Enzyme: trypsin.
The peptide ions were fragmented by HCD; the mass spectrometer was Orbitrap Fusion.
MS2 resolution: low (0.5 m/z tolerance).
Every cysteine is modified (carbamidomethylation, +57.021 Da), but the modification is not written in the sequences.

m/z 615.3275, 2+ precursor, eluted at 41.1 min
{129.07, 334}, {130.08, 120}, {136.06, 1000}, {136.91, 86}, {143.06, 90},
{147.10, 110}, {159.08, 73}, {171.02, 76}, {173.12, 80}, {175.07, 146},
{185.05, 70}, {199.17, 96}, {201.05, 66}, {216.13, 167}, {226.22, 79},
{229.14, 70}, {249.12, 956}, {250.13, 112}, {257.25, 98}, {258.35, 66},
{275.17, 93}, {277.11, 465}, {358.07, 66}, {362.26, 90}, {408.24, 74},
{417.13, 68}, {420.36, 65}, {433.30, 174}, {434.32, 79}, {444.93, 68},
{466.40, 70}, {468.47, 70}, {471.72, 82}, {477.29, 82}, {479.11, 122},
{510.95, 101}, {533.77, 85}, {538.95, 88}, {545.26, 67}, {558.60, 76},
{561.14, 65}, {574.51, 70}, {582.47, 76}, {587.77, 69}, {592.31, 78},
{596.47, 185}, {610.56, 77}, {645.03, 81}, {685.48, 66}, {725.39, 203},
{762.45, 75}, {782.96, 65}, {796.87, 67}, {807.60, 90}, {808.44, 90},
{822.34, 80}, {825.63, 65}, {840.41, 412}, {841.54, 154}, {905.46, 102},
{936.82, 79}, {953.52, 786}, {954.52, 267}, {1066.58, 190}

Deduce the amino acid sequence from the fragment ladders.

At charge 2+, a precursor m/z of 615.3275 gives a neutral mass of 1228.640 Da.

Series: y; read from: C-terminus; start: water plus a proton (19.018):
y1 147.10: +128.08 = K/Q
y2 275.17: +128.07 = K/Q
y4 433.30: +158.13 = a gap consistent with A + S, or G + T
y5 596.47: +163.17 = Y
y6 725.39: +128.92 = E
y7 840.41: +115.02 = D
y8 953.52: +113.11 = L/I
y9 1066.58: +113.06 = L/I
MH+ - last y ion: 163.07 = Y

Putting the steps together: YLLDEY[gap 158.13](K/Q)(K/Q). This is not a full sequence. L = Leu or Ile.

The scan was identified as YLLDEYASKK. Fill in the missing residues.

The gap of 158.13 is AS, calculated 158.069.
Calculated mass 1228.634 Da; observed 1228.640 Da.

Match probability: 99%
Peaks accounted for:
- y(1), 147.10
- y(2), 275.17
- y(4), 433.30
- y(5), 596.47
- y(6), 725.39
- y(7), 840.41
- y(8), 953.52
- y(9), 1066.58
- b(2), 277.11
- y(1)-H2O, 129.07
- y(2)-H2O, 257.25
- y(7)-H2O, 822.34
- a(2), 249.12
- y(3) or a(3), 362.26
- a(4) or y(8)^2, 477.29
- y(7) iso1, 841.54
- y(8) iso1, 954.52